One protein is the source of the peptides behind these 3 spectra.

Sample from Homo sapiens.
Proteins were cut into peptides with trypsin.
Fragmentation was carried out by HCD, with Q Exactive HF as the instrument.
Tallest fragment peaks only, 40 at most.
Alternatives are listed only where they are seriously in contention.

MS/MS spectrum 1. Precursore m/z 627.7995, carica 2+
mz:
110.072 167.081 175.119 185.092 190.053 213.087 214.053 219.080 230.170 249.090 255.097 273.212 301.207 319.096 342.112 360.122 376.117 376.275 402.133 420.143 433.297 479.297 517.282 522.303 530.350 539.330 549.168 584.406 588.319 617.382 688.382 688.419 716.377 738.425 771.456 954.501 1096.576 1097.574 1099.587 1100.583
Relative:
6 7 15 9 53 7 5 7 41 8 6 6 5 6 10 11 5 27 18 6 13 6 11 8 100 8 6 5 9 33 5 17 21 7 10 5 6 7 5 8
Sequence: (ac)-M(ox)ETM(ox)ASPGK(tmt)
Assignment confidence: confident
Not ruled out: n/a
Annotation:
- 167.081: int. SP-H2O
- 185.092: int. SP
- 190.053: b1
- 219.080: int. M(ox)A
- 230.170: whole tag
- 249.090: int. TM(ox)
- 255.097: b2-CH4SO
- 319.096: b2
- 376.275: y1
- 402.133: b3-H2O
- 420.143: b3
- 433.297: y2
- 530.350: y3
- 549.168: b4-H2O
- 617.382: y4
- 688.419: y5
- 771.456: y6-CH4SO

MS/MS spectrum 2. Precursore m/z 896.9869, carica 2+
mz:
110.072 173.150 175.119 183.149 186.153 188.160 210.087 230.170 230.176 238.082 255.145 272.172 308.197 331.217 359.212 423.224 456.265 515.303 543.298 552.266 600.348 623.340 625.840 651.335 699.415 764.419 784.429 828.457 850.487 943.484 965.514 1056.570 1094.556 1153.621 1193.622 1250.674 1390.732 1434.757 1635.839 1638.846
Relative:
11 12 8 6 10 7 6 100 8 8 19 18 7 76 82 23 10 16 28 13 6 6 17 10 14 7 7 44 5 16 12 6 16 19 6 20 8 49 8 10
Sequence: (tmt)-EPSPPIDEVINTPR
Assignment confidence: confident
Not ruled out: n/a
Annotation:
- 175.119: y1
- 230.170: whole tag
- 255.145: y2-NH3
- 272.172: y2
- 308.197: int. PPI
- 331.217: a1
- 359.212: b1
- 423.224: int. PPID
- 456.265: b2
- 515.303: a3
- 543.298: b3
- 552.266: int. PPIDE
- 600.348: y5
- 625.840: y11²⁺
- 651.335: int. PPIDEV
- 699.415: y6
- 828.457: y7
- 850.487: b6
- 943.484: y8
- 965.514: b7
- 1056.570: y9
- 1094.556: b8
- 1153.621: y10
- 1193.622: b9
- 1250.674: y11
- 1434.757: y13

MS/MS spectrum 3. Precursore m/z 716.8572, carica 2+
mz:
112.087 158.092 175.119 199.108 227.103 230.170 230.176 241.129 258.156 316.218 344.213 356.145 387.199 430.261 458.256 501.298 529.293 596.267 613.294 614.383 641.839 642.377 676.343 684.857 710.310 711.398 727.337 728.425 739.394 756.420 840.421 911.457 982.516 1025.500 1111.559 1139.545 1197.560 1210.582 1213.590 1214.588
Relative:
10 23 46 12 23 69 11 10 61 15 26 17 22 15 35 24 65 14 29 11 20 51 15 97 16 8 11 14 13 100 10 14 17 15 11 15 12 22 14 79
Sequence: (tmt)-NNALNPEEM(ox)R
Assignment confidence: confident
Not ruled out: n/a
Annotation:
- 112.087: R-NH3 immonium
- 158.092: y1-NH3
- 175.119: y1
- 199.108: int. PE-CO
- 227.103: int. PE
- 230.170: whole tag
- 258.156: y2-CH4SO
- 316.218: a1
- 344.213: b1
- 356.145: int. PEE
- 387.199: y3-CH4SO
- 430.261: a2
- 458.256: b2
- 501.298: a3
- 529.293: b3
- 613.294: y5-CH4SO
- 614.383: a4
- 642.377: b4
- 684.857: parent-CH4SO²⁺
- 727.337: y6-CH4SO
- 728.425: a5
- 739.394: b5-NH3
- 756.420: b5
- 840.421: y7-CH4SO
- 911.457: y8-CH4SO
- 982.516: b7
- 1025.500: y9-CH4SO
- 1111.559: b8

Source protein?
Importin subunit alpha-7 (KPNA6, O60684).

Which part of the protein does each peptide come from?
METMASPGK (1-9), NNALNPEEMR (19-28), EPSPPIDEVINTPR (111-124).

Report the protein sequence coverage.
6%, that is 33 of 536 residues.